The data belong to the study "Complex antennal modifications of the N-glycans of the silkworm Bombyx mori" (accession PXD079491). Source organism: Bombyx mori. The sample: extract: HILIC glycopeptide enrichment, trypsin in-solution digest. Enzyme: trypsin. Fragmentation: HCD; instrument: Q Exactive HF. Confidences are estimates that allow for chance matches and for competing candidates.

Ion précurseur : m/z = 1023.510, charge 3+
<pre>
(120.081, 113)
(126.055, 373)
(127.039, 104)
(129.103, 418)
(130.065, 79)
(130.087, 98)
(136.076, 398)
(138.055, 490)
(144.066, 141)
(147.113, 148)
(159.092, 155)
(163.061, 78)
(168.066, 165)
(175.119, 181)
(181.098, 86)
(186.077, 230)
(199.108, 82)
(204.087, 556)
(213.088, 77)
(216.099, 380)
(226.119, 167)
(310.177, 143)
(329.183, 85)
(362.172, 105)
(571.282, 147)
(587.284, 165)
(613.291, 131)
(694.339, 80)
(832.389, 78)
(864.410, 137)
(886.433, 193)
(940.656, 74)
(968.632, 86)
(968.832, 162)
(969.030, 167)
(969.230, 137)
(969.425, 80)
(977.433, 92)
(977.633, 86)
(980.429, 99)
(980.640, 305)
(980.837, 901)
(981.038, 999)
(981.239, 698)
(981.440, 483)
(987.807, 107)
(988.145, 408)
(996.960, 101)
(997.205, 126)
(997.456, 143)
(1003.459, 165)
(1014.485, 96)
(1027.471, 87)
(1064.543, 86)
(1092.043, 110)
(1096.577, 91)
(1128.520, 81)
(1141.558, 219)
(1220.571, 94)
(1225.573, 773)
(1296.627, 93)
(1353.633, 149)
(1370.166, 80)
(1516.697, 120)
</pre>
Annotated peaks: y10 (1225.573), imm. Y (136.076), b8 (886.433), y1 (175.119), b5 (587.284), y11 (1353.633), y7 (864.410), y10++ (613.291), y12 (1516.697), y18++ (1092.043), b3 (362.172), y22-H2O++ (1296.627), b10 (1096.577), y8 (1027.471), internal LQS (329.183), y9 (1128.520)
Matches: {"PYTPQPTTPILQSQYQPTYTETTQER": "strong"}
Modifications: none
Chemical formula: C136H206N34O47
Calculated monoisotopic mass: 3067.4775 Da
Backbone bonds with an ion: 11 of 25
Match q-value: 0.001
Neutral mass: 3067.508 Da
Order taken from the database: P1-T3, P4-Q5, P6-T8, P9-I10, L11-Q14, T20-E25